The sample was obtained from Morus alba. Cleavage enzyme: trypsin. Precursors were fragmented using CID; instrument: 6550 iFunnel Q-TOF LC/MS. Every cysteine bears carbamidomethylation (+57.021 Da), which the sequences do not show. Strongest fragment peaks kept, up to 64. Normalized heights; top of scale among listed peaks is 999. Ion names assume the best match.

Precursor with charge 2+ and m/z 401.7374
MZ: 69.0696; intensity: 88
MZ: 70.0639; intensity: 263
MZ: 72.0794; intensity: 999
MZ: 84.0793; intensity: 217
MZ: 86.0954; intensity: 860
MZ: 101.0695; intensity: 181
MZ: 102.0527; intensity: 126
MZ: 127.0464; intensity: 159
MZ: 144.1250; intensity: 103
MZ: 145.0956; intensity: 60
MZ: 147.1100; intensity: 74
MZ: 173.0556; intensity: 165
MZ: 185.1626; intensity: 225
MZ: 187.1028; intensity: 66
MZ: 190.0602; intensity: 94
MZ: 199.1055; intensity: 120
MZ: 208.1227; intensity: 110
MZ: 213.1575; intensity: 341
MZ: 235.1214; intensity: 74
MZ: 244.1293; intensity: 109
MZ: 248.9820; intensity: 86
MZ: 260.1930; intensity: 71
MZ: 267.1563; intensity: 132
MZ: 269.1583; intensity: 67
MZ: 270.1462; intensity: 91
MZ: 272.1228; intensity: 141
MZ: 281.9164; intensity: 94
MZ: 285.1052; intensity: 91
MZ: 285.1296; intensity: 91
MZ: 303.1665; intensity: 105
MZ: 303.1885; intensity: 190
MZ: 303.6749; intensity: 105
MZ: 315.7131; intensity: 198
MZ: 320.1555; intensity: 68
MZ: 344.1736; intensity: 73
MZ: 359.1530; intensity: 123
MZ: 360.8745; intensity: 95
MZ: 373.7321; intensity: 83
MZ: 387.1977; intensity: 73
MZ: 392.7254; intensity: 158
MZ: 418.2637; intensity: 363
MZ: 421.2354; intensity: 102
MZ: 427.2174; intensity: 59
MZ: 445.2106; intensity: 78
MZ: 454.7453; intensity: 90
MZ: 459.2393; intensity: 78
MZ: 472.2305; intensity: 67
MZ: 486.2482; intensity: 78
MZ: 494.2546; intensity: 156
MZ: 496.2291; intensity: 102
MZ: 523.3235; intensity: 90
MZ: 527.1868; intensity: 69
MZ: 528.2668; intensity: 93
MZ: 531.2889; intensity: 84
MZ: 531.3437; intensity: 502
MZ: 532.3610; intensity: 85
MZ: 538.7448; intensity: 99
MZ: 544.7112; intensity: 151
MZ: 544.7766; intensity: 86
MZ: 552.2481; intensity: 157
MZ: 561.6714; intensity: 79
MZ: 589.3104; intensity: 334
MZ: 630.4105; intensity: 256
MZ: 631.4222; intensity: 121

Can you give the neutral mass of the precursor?
801.460 Da, where the mass equals 2 times (m/z − 1.00728).

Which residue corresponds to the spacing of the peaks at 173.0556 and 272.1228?
Delta = 99.0672; match: valine (V) (residue mass 99.0684).

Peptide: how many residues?
The peptide is 8 residues long.

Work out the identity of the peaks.
72.0794 (Imm-V), 84.0793 (Imm-K-NH3), 86.0954 (Imm-L/I), 147.1100 (y1), 173.0556 (b2), 244.1293 (a3), 260.1930 (y2), 272.1228 (b3), 315.7131 (y6^2+), 392.7254 (p-H2O^2+), 418.2637 (y4), 472.2305 (b5), 531.3437 (y5), 630.4105 (y6)

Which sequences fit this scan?
GDVLSAIK, 0.95